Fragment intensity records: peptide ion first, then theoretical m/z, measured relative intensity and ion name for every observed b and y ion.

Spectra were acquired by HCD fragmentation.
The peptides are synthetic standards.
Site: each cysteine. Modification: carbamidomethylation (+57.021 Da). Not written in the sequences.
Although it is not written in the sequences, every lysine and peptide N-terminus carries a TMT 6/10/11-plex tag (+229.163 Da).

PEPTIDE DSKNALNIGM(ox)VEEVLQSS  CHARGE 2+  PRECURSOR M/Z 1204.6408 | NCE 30
321.14/7.0 y3
345.20/19.0 b1
434.22/4.0 y4
686.40/5.0 b9(2+)
759.92/11.0 b10(2+)
789.49/4.0 b3
809.46/15.0 b11(2+)
873.98/27.0 b12(2+)
903.53/4.0 b4
938.50/76.0 b13(2+)
974.57/12.0 b5
988.03/100.0 b14(2+)
1044.57/47.0 b15(2+)
1087.65/13.0 b6
1108.60/50.0 b16(2+)
1152.12/18.0 b17(2+)
1201.69/11.0 b7
1314.78/14.0 b8
1371.80/3.0 b9

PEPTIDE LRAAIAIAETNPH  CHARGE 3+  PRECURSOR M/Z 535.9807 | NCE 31
156.08/29.0 y1
250.18/2.0 b2(2+)
253.13/73.0 y2
321.22/2.0 b4(2+)
367.17/2.0 y3
377.76/3.0 b5(2+)
413.28/12.0 b6(2+)
468.22/4.0 y4
469.82/24.0 b7(2+)
505.34/32.0 b8(2+)
569.86/62.0 b9(2+)
597.26/3.0 y5
620.38/58.0 b10(2+)
668.30/5.0 y6
677.41/100.0 b11(2+)
754.51/2.0 b5
781.38/1.0 y7
825.55/5.0 b6
852.42/2.0 y8
938.63/3.0 b7
1009.67/3.0 b8
1138.71/3.0 b9
1239.76/2.0 b10

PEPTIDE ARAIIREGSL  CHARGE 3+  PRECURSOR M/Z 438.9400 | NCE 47
132.10/98.5 y1
219.13/33.3 y2
229.16/100.0 b2(2+)
264.68/48.5 b3(2+)
301.21/72.7 b1
321.22/77.3 b4(2+)
377.76/43.9 b5(2+)
457.31/15.1 b2
507.81/4.5 y9(2+)
528.35/12.1 b3
561.30/90.9 y5
641.43/15.1 b4
674.38/60.6 y6
754.51/22.7 b5
787.47/13.6 y7
858.50/18.2 y8

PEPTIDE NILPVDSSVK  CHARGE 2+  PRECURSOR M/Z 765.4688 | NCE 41
344.21/100.0 b1
376.28/31.0 y1
457.30/71.0 b2
475.34/10.0 y2
562.38/8.0 y3
570.38/37.0 b3
649.41/28.0 y4
667.43/2.0 b4
764.44/11.0 y5
766.50/2.0 b5
863.50/3.0 y6
881.53/6.0 b6
960.56/26.0 y7
968.56/1.0 b7
1055.59/2.0 b8
1073.64/4.0 y8

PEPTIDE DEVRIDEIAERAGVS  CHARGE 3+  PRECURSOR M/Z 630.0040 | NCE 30
106.05/4.0 y1
205.12/4.0 y2
345.20/10.0 b1
365.21/17.0 b4(2+)
421.75/3.0 b5(2+)
474.24/48.0 b2
479.26/100.0 b6(2+)
489.28/8.0 y5
543.79/19.0 b7(2+)
573.31/5.0 b3
600.33/8.0 b8(2+)
618.32/8.0 y6
635.85/6.0 b9(2+)
689.36/15.0 y7
700.37/9.0 b10(2+)
707.89/48.0 y13(2+)
772.41/7.0 y14(2+)
802.44/12.0 y8
931.48/25.0 y9
1046.51/4.0 y10
1159.60/3.0 y11